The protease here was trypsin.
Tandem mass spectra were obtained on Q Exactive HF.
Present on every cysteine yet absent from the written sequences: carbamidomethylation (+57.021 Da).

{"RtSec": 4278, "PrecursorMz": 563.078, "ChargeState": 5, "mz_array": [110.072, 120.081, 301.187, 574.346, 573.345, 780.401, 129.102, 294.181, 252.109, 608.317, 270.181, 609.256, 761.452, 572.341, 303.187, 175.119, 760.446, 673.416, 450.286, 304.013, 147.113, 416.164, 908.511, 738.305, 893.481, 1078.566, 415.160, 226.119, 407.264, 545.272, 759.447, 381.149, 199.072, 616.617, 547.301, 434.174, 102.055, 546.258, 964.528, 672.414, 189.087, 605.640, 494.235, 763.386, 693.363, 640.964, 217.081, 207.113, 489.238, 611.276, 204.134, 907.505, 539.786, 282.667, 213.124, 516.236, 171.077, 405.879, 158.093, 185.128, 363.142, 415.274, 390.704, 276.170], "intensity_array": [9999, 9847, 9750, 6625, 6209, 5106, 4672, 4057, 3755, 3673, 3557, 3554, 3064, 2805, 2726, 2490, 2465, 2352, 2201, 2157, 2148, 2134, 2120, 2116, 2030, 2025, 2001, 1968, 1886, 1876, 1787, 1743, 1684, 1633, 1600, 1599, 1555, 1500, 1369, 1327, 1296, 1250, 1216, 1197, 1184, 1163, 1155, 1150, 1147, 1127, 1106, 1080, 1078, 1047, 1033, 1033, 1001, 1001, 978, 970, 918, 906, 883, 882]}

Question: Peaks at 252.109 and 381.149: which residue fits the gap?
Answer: That is a gap of 129.040, so it matches glutamate (E) (residue mass 129.043).

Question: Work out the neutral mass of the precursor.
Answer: 2810.354 Da, found by subtracting 1.00728 from the m/z and multiplying the difference by 5.

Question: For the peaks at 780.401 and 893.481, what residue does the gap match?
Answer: For a gap of 113.080, the match is leucine or isoleucine (L/I), with residue mass 113.084.

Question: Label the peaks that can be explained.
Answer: y1+ +R = 175.119; y3+ +FK = 450.286; y4++ +N = 282.667; y5+ +E = 693.363; y6+ +S = 780.401; y6++ = 390.704; y7+ +L = 893.481; y8+ +A = 964.528; y9+ +N = 1078.566; y9++ = 539.786; y10++ +H = 608.317; y10+++ = 405.879; b2+ +HN = 252.109; b3+ +E = 381.149; b4+ +L = 494.235; b5+ +D = 609.256; b6+ +E = 738.305; b15+++ = 616.617; y1-NH3+ = 158.093; y4-NH3+ = 547.301; b3-H2O+ = 363.142; internal AL = 185.128; internal SE-CO = 189.087; internal SE-H2O = 199.072; internal SE = 217.081; internal FK = 276.170; Imm-E = 102.055; Imm-H = 110.072; Imm-F = 120.081

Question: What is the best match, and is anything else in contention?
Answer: HNELDENKQFNNIHNALSENFKR, almost certain

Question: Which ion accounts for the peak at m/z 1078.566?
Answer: m/z 1078.566: y9+, the last 9 residues (NALSENFKR), charge 1+.

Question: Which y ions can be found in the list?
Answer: y1, y3, y4, y5, y6, y7, y8, y9 and y10.

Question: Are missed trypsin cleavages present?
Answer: Yes, 2; the enzyme did not cut after K8 and K22.